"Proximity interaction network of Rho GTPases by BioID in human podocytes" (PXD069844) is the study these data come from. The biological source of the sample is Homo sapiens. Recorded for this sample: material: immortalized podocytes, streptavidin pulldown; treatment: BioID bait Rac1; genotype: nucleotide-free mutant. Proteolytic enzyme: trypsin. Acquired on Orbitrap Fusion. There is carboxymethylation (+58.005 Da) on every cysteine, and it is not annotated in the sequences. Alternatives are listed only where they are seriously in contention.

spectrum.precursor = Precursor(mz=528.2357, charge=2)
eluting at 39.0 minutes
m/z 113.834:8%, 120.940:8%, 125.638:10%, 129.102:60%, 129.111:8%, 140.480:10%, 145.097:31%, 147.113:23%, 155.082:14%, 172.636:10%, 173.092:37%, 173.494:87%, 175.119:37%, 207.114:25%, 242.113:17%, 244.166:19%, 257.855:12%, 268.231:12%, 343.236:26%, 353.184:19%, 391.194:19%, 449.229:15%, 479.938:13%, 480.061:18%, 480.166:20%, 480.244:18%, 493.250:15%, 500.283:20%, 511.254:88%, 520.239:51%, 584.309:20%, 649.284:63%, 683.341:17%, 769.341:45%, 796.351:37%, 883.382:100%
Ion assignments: {"y1 +R": 175.119, "y3 +SE": 391.194, "y4 +E": 520.239, "y5 +E": 649.284, "y6 +F": 796.351, "y7 +S": 883.382, "b2 +AT": 173.092, "b2-H2O": 155.082, "b3-H2O": 242.113, "a2": 145.097}
Assignment: ATSFEESER (prob. 99%)
Calculated mass: 1054.4567 Da | Bond coverage: 6 of 8 | From protein: Rho GTPase-activating protein 29 (ARHGAP29, Q52LW3)